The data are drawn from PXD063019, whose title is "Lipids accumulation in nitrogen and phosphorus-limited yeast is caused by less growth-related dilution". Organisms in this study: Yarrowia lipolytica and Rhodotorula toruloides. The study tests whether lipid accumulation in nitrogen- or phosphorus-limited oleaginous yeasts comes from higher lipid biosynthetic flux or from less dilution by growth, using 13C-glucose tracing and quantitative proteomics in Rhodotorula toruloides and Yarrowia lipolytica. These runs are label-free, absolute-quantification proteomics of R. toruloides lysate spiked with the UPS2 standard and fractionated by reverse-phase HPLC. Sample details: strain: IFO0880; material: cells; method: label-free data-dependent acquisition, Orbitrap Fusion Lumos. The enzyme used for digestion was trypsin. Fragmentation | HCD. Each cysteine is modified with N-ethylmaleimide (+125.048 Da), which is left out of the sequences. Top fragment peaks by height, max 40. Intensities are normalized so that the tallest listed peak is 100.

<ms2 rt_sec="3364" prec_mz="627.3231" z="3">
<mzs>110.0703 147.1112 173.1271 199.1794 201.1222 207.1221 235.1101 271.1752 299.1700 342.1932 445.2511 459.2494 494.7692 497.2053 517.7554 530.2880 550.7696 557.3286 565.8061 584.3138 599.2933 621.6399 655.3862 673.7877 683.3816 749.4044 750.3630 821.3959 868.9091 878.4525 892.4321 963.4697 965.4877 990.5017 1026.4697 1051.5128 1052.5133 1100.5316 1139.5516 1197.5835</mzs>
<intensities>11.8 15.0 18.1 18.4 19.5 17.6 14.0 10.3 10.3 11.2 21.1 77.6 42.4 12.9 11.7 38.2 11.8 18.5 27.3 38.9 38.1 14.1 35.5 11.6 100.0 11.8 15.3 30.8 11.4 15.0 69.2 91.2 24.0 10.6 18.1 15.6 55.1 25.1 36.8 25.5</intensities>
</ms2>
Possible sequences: {"RAELNVPHAAAFTCVR": "90%"}
PTMs: only the fixed ones | Theoretical neutral mass: 1878.9523 Da | Precursor mass error: -2.6 ppm | Backbone bonds with an ion: 7 of 15 | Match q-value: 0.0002
Peaks accounted for:
- 110.07: imm. H
- 342.19: b6 2+
- 459.25: b8 2+
- 494.77: b9 2+
- 530.29: b10 2+
- 550.77: y9 2+
- 565.81: b11 2+
- 584.31: b5
- 599.29: y10 2+
- 655.39: a6
- 683.38: b6
- 750.36: y5
- 821.40: y6
- 892.43: y7
- 963.47: y8
- 1100.53: y9
- 1197.58: y10